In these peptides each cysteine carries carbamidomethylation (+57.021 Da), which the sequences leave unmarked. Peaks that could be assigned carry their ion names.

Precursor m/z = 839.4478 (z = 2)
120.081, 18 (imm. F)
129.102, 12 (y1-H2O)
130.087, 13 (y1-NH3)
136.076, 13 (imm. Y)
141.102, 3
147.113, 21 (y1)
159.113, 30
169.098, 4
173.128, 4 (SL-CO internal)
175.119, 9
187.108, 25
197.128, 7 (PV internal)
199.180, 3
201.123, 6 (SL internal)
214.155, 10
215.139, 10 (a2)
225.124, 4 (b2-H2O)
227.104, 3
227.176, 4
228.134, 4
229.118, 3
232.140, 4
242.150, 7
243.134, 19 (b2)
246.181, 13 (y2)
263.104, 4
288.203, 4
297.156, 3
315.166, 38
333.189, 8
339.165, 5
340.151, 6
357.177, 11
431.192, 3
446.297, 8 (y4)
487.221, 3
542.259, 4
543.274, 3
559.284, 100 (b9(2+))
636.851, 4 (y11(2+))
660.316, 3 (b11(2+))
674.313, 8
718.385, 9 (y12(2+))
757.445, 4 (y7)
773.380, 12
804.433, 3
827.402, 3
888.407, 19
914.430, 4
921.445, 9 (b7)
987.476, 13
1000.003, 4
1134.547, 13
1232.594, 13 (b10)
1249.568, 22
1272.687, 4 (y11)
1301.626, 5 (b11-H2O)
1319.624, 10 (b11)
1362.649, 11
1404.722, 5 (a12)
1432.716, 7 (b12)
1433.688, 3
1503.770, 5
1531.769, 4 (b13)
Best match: IEYPFRDPVDSLVK
Certainty: 0.99
Theoretical neutral mass: 1676.8774 Da; Share of listed intensity explained: 50%; Protein match: Exportin-7 (xpo-7, Q18476); Taxon: Caenorhabditis elegans; Order not fixed by the main ion series: I1-E2, P4-D7, P8-V9

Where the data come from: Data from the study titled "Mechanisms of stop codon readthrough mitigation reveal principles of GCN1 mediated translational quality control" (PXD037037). Species listed for the study: Caenorhabditis elegans and Homo sapiens. Proteins were proteolysed with trypsin. Data were collected with HCD fragmentation on Q Exactive HF.